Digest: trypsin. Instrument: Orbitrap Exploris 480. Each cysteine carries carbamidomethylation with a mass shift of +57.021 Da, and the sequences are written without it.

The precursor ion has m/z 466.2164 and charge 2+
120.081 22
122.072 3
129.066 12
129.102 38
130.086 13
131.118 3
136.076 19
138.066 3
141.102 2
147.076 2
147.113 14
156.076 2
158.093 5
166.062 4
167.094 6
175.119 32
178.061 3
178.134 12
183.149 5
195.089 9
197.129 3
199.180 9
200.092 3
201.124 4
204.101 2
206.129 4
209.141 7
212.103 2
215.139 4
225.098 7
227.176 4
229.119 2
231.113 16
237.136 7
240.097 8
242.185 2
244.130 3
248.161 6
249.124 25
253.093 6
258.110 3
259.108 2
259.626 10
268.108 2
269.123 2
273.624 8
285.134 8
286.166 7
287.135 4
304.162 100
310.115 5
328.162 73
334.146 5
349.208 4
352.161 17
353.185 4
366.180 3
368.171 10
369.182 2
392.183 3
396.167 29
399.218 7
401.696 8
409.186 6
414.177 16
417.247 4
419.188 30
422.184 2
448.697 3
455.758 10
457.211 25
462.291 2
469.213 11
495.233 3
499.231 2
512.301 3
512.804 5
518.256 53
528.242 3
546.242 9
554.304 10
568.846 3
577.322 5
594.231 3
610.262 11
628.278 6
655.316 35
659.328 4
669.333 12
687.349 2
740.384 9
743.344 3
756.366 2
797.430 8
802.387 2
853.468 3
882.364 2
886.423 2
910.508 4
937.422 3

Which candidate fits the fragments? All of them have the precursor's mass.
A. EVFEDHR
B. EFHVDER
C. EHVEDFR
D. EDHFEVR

EFHVDER (B).

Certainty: very high, 99%
Fragment assignments: 304.16 = y2, 328.16 = y5 2+, 518.26 = y4, 655.32 = y5, 175.12 = y1, 419.19 = y3, 396.17 = b3-H2O, 249.12 = a2, 457.21 = parent-H2O 2+, 120.08 = immonium F, 352.16 = internal HVD, 414.18 = b3, 610.26 = b5-H2O, 285.13 = internal FH, 401.70 = y6 2+, 209.14 = internal HV-CO, 237.14 = internal HV, 628.28 = b5, 158.09 = y1-NH3, 287.14 = y2-NH3, 495.23 = b4-H2O, 259.11 = b2-H2O, 802.39 = y6, 499.23 = internal FHVD